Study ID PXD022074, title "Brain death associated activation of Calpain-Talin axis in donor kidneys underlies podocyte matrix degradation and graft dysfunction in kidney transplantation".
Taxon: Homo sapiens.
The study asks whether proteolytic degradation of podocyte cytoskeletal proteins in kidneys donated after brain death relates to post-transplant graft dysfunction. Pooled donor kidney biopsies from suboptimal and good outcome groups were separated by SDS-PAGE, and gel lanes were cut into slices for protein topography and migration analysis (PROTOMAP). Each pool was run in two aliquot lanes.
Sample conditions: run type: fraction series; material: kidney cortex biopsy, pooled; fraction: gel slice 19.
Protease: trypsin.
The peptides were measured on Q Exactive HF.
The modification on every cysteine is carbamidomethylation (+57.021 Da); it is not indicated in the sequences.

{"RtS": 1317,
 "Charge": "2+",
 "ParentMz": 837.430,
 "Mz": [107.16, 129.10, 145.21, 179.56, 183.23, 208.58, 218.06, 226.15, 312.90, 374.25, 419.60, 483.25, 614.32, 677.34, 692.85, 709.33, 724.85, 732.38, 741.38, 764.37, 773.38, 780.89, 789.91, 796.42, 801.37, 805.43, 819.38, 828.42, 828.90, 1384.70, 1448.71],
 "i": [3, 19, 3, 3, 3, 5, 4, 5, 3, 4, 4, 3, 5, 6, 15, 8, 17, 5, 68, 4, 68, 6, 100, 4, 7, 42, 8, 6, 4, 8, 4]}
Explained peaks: y3 +ARK 374.25; y12 1448.71; y12(2+) 724.85; y13(2+) +P 773.38; b2 +KP 226.15; b13(2+) 764.37; y1-H2O 129.10; y5-H2O 614.32; y12-CH4SO 1384.70; y12-CH4SO(2+) 692.85; y13-CH4SO(2+) 741.38; parent-CH4SO(2+) 805.43; parent-H2O(2+) 828.42; parent-NH3(2+) 828.90
Peptide candidates:
#1 KPPM(ox)DEKSLEEARK, strong, 90%
Molecular formula: C70H120N20O25S
Matched intensity: 60%
Backbone bonds with an ion: 4 of 13
Observed mass: 1672.845 Da
Order not shown by the fragments: P3-E11, A12-R13